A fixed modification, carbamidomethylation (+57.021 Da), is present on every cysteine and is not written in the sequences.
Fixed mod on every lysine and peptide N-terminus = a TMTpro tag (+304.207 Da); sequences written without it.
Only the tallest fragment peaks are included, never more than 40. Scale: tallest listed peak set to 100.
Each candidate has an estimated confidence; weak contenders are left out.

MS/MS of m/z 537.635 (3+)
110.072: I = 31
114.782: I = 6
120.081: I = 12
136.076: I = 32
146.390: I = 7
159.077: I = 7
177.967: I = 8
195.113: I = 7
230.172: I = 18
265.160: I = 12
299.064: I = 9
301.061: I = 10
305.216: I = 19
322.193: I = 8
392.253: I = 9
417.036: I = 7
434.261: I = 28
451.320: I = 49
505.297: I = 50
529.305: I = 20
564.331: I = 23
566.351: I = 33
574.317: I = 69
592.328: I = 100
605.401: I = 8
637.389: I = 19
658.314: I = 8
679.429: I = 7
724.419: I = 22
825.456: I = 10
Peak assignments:
* 451.320 = y1 +K
* 566.351 = y2 +D
* 637.389 = y3 +A
* 724.419 = y4 +S
* 434.261 = b1 +E
* 505.297 = b2 +A
* 592.328 = b3 +S
* 574.317 = b3-H2O
* 564.331 = a3
* 159.077 = internal-AS
* 195.113 = internal-PP
* 305.216 = tag ion
Proposed sequence: EASPPTSADK
Confidence: 99%
Runners-up: none close
Calculated monoisotopic mass: 1609.8808 Da | Matched intensity: 66% | Cleavages seen: 7 of 9 | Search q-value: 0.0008 | Organism: Mus musculus

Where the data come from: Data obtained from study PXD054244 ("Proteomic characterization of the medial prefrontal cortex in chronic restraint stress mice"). Sample species: Mus musculus. The sample: material: medial prefrontal cortex. The proteins underwent trypsin digestion. The experiment used Orbitrap Fusion Lumos as its mass spectrometer.